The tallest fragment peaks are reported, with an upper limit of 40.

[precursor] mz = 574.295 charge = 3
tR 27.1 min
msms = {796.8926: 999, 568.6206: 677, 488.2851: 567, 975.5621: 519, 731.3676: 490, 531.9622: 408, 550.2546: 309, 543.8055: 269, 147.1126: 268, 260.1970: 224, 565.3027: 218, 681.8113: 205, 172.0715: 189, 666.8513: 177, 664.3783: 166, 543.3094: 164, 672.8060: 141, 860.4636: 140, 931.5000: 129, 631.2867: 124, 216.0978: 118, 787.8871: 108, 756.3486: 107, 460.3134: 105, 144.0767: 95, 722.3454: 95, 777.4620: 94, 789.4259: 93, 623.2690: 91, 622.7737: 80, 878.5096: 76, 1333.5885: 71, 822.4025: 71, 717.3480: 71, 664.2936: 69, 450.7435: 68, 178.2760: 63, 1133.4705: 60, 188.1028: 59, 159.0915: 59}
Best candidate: KMESRGPLSC[+57.0215]DTVLK (0.99)
PTMs: carbamidomethylation on C10 | Monoisotopic mass: 1719.8648 Da | Intensity explained: 47% | Bonds covered: 8 of 14 | Source protein: Cyclin-G-associated kinase (GAK, O14976) | Protein's organism: Homo sapiens | Neutral mass: 1719.863 Da
Matched peaks:
796.8926	y14++
568.6206	p-NH3+++
731.3676	y13++
147.1126	y1
260.1970	y2
681.8113	b12++
666.8513	y12++
672.8060	b12-H2O++
631.2867	b11++
787.8871	b14++
460.3134	y4
722.3454	b13-H2O++
622.7737	b11-NH3++
822.4025	y7

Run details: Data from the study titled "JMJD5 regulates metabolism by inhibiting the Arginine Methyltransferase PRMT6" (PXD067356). Organisms in this study: Homo sapiens and Mus musculus. Recorded for this sample: genotype: JMJD5 catalytically dead mutant. Digested with trypsin. The mass spectrometer used was Orbitrap Fusion Lumos, with HCD as the fragmentation method.